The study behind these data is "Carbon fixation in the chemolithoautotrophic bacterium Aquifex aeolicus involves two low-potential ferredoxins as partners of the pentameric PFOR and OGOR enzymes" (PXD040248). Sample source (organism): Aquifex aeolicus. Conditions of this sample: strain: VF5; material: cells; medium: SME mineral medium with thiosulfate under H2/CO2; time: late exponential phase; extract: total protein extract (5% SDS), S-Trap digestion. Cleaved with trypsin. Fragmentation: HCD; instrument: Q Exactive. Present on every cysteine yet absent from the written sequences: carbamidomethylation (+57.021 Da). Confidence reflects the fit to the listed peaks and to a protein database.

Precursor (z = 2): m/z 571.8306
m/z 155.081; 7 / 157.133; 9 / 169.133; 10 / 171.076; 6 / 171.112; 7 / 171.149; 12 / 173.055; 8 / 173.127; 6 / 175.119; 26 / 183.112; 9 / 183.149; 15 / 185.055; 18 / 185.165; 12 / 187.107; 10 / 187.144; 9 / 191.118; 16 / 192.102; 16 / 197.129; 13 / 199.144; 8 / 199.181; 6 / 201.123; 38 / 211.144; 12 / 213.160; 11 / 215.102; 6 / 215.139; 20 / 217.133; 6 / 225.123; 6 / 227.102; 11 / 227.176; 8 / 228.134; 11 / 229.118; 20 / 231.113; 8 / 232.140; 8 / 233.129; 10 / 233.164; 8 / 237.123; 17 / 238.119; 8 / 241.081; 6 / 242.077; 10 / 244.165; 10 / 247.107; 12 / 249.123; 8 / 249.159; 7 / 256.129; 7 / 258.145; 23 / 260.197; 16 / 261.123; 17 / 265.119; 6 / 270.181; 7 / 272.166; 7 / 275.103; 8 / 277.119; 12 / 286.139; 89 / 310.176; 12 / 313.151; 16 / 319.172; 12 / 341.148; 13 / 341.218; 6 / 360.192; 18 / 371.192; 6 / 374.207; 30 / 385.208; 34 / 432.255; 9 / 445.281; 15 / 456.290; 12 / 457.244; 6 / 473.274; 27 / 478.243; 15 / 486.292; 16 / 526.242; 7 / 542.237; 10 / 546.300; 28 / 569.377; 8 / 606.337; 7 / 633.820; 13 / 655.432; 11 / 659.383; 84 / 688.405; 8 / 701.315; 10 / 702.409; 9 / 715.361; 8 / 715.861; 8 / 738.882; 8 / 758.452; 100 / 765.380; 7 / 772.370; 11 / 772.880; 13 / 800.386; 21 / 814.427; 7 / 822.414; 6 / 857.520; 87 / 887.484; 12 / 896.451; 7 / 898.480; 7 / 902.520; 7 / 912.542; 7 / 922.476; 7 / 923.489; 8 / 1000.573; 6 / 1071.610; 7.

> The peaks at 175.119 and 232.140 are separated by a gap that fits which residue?
Gap 57.021: glycine (G), residue mass 57.021.

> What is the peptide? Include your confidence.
{"DGIVVINLSGR": "99%"}

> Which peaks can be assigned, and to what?
173.055,b2+
175.119,y1+
232.140,y2+
258.145,a3+
270.181,GIV internal
286.139,b3+
319.172,y3+
341.218,INL internal
385.208,b4+
432.255,y4+
546.300,y5+
659.383,y6+
758.452,y7+
857.520,y8+